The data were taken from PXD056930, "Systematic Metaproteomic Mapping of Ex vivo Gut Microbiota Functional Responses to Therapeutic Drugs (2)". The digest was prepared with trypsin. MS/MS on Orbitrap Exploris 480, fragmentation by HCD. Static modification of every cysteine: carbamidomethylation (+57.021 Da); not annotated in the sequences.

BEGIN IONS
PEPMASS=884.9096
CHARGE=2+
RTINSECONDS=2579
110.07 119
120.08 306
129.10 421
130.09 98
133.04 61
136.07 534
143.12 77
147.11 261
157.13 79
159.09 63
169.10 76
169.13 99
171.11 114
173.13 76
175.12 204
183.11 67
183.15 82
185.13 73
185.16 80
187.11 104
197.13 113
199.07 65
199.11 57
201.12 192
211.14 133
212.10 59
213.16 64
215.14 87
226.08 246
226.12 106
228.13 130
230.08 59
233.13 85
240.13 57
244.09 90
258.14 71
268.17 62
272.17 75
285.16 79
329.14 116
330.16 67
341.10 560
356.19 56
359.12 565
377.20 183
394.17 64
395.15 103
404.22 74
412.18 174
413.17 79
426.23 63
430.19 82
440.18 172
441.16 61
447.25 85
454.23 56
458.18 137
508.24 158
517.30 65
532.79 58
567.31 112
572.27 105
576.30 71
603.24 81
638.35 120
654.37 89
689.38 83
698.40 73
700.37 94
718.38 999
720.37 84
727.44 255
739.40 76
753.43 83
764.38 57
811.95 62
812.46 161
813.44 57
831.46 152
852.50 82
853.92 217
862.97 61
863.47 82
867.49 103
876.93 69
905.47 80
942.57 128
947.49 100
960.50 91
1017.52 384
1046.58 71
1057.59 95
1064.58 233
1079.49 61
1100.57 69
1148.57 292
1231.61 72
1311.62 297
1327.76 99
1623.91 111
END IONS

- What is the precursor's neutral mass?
  Using (m/z − 1.00728) × 2, the mass is 1767.805 Da.

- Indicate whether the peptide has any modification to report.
  Modifications to report: none.

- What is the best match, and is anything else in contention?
  ENDVYMGEIPLMTEK
Assignment confidence: 99%

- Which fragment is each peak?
  129.10 y1-18; 130.09 y1-17; 136.07 imm(Y); 147.11 y1; 183.15 int. IP-28; 211.14 int. IP; 226.08 b2-18; 230.08 int. ND; 244.09 b2; 258.14 y2-18; 329.14 int. NDV; 341.10 b3-18; 359.12 b3; 377.20 y3; 430.19 a4; 440.18 b4-18; 441.16 b4-17; 458.18 b4; 508.24 y4; 572.27 int. PLMTE; 603.24 b5-18; 700.37 y6-18; 718.38 y6; 813.44 y7-18; 831.46 y7; 960.50 y8; 1017.52 y9; 1148.57 y10; 1311.62 y11

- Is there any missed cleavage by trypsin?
  No.

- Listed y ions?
  y1, y3, y4, y6, y7, y8, y9, y10 and y11.

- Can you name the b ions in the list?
  b2, b3 and b4.

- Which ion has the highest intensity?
  Assignment for m/z 718.38: y6, i.e. the last 6 residues (PLMTEK), charge 1+.